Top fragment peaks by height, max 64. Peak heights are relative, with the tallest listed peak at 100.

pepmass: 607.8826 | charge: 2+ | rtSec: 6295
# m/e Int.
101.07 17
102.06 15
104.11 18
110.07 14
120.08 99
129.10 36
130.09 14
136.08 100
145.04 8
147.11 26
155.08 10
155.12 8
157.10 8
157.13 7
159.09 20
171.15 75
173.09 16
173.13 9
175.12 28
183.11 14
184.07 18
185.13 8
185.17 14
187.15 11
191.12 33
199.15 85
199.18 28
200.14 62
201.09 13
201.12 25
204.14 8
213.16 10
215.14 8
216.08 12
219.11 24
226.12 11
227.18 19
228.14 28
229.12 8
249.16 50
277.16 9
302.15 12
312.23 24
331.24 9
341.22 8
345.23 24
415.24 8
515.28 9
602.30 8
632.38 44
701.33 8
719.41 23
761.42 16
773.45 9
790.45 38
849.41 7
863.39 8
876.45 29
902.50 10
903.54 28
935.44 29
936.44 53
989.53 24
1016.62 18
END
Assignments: Imm-F 120.08, y1-18 129.10, y1-17 130.09, y1 147.11, a2 171.15, b2 199.15, y2-18 200.14, y2-17 201.12, PGF internal 302.15, b3 312.23, y3 331.24, PGFL internal 415.24, y6 632.38, y7 719.41, y8 790.45, y9 903.54, y10 1016.62
Sequences that fit:
  VVILASPGFLAK (0.99)
PTMs: none
Formula: C59H99N13O14
Precursor error: +5.9 ppm
Cleavages seen: 7 of 11
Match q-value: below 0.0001
Organism: Candida albicans
Measured neutral mass: 1213.751 Da
Order not shown by the fragments: P7-F9, L10-A11

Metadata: Derived from Candida albicans. Sample details: material: isolated mitochondria; extract: FASP trypsin digest. Peptides were generated by digestion with trypsin. The mass spectrometer used was LTQ Orbitrap Elite, with HCD as the fragmentation method.